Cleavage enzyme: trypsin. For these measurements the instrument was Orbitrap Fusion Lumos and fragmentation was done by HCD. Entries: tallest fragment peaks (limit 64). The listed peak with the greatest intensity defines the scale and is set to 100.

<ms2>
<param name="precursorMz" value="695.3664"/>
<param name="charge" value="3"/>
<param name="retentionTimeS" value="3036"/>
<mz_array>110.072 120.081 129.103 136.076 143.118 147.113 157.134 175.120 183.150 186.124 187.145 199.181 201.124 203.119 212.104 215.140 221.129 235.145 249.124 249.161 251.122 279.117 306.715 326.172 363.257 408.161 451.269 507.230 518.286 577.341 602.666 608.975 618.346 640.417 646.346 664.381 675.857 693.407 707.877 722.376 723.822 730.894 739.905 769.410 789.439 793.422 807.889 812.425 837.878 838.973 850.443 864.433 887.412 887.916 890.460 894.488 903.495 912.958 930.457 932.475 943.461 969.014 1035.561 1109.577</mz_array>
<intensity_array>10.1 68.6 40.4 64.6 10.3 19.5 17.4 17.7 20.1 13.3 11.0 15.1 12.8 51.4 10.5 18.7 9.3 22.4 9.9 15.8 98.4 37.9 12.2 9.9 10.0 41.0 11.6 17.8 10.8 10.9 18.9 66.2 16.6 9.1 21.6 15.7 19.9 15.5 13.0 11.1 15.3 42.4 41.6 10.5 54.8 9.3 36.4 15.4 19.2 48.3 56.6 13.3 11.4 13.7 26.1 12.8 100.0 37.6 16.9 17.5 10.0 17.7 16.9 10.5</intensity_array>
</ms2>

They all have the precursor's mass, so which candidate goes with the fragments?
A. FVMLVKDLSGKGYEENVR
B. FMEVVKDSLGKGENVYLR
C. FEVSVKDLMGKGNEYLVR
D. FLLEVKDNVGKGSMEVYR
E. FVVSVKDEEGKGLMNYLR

The peptide is FMEVVKDSLGKGENVYLR (B).

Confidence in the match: firm
Peak labels:
ion	m/z
y1	175.120
y3	451.269
y5	664.381
y6	793.422
y7	850.443
y9	1035.561
y9^2+	518.286
y11^2+	618.346
y12^2+	675.857
y13^2+	739.905
y14^2+	789.439
y15^2+	838.973
y16^2+	903.495
y16^3+	602.666
y17^2+	969.014
b2	279.117
b3	408.161
b4	507.230
b12^2+	646.346
y13-18^2+	730.894
y16-18^2+	894.488
a2	251.122
int GK	186.124
int SL	201.124
immonium F	120.081
immonium Y	136.076